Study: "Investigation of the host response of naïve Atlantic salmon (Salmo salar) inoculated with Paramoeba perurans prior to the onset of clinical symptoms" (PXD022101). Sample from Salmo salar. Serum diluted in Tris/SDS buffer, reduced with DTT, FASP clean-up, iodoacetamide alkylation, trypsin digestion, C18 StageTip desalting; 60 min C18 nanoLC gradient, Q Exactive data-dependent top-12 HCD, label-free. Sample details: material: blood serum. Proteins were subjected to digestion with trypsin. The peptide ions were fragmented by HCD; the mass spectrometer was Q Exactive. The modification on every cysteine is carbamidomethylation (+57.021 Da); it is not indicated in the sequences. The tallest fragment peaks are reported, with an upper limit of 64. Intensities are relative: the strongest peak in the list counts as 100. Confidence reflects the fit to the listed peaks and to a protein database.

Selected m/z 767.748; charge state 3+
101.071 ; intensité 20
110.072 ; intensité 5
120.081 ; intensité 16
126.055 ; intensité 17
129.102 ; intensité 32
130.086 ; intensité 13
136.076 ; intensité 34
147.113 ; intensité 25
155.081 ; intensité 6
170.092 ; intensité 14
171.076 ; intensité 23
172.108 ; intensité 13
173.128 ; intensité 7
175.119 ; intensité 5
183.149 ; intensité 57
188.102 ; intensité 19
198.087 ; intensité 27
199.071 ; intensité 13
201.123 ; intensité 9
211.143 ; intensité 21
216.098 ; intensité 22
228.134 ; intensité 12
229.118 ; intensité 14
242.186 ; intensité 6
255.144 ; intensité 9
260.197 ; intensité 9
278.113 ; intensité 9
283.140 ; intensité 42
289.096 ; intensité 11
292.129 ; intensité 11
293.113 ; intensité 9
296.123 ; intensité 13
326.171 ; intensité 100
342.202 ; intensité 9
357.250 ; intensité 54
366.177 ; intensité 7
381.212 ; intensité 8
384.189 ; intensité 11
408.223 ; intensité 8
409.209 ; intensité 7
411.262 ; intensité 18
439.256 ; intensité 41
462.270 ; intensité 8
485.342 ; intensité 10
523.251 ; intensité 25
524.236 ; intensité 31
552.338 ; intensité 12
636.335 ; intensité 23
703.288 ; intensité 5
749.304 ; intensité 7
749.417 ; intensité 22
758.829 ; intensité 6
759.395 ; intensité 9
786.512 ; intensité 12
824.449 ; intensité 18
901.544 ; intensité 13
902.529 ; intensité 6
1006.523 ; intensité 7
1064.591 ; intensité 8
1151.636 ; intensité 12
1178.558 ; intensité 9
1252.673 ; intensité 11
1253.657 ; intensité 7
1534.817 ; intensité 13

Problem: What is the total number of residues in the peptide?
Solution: The peptide has 21 residues.

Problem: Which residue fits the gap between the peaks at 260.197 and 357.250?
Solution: Gap 97.053: proline (P), residue mass 97.053.

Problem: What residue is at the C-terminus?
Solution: Residue: lysine (K).

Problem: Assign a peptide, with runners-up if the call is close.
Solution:
- QSPIDIIPGQTSYDSTLKPLK (99%)

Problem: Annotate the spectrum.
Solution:
ion	m/z
y_1	147.113
y_2	260.197
y_3	357.250
y_4	485.342
y_7	786.512
y_8	901.544
y_9	1064.591
y_10	1151.636
y_11	1252.673
y_14	1534.817
y_15^2	824.449
b_2	216.098
y_1-H2O	129.102
y_1-NH3	130.086
y_2-H2O	242.186
y_14-NH3^2	759.395
b_2-H2O	198.087
b_2-NH3	199.071
b_3-NH3	296.123
b_4-H2O	408.223
b_4-NH3	409.209
b_5-H2O	523.251
b_5-NH3	524.236
b_6-H2O	636.335
b_7-H2O	749.417
a_1	101.071
a_2	188.102
PG internal	155.081
PI-CO internal	183.149
ID-CO internal	201.123
PI internal	211.143
ID internal	229.118
PGQ internal	283.140
PID internal	326.171
IDI internal	342.202
PGQT internal	384.189
PIDI internal	439.256
PIDII internal	552.338
imm Y	136.076

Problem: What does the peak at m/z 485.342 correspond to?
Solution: Ion: y_4. m/z: 485.342. Corresponds to the last 4 residues (KPLK), charge 1+.

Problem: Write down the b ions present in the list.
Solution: b2.

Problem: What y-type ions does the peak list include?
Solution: y1, y2, y3, y4, y7, y8, y9, y10, y11, y14 and y15.

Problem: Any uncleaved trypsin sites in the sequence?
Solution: No.